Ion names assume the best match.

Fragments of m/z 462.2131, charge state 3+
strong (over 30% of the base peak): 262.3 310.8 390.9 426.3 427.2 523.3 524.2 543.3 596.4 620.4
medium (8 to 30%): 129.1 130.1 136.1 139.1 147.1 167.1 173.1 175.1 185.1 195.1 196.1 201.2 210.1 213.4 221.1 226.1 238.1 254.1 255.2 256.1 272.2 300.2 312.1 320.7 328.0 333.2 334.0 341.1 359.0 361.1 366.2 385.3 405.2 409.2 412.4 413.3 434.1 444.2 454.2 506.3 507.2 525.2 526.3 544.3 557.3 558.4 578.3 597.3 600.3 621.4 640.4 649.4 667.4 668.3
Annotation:
- 175.1: y1 +R
- 272.2: y2 +P
- 426.3: y4 +PG
- 523.3: y5 +P
- 262.3: y5++
- 620.4: y6 +P
- 310.8: y6++
- 506.3: y5-NH3
- 167.1: b2-H3PO4
- 454.2: b5-H3PO4
- 427.2: y4 isotope
- 524.2: y5 isotope
- 621.4: y6 isotope
First choice: S(ph)PSAEAAAPPPGPR [weak, 55%] or SPS(ph)AEAAAPPPGPR [weak, 45%]
Localization is not certain.

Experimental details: The origin of the sample is Mus musculus. Acquisition was done on Orbitrap Fusion Lumos. Low-resolution MS/MS; allow 0.5 m/z on fragment masses.